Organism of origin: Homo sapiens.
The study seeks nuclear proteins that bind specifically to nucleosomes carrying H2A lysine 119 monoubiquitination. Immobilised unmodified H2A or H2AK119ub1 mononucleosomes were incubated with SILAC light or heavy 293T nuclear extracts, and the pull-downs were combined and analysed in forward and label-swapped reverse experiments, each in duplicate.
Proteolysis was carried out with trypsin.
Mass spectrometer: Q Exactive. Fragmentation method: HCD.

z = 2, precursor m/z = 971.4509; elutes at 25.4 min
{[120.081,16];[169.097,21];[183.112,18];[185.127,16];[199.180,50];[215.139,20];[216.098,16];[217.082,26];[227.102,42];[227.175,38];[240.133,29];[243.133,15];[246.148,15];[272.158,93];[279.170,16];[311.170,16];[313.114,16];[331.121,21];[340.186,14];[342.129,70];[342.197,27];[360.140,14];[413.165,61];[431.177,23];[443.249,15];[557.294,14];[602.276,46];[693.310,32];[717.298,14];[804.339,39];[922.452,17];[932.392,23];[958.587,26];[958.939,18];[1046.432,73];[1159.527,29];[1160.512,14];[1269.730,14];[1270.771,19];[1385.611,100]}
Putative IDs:
1. LLDTNPEINQSDSQDSR[+10.0083]	99%
Monoisotopic mass: 1940.8951 Da | Precursor error: -4.0 ppm | Cleavages seen: 12 of 16 | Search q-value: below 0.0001 | Protein's organism: Homo sapiens | Measured neutral mass: 1940.887 Da | Order taken from the database: P6-E7, S13-D15
Fragment assignments: 185.127 = y1; 272.158 = y2; 602.276 = y5; 717.298 = y6; 804.339 = y7; 932.392 = y8; 1046.432 = y9; 1159.527 = y10; 1385.611 = y12; 693.310 = y12^2; 227.175 = b2; 342.197 = b3; 443.249 = b4; 557.294 = b5; 199.180 = a2; 215.139 = int. EI-28; 216.098 = int. TN; 217.082 = int. DT; 227.102 = int. PE; 243.133 = int. EI; 313.114 = int. DTN-18; 331.121 = int. DTN; 340.186 = int. PEI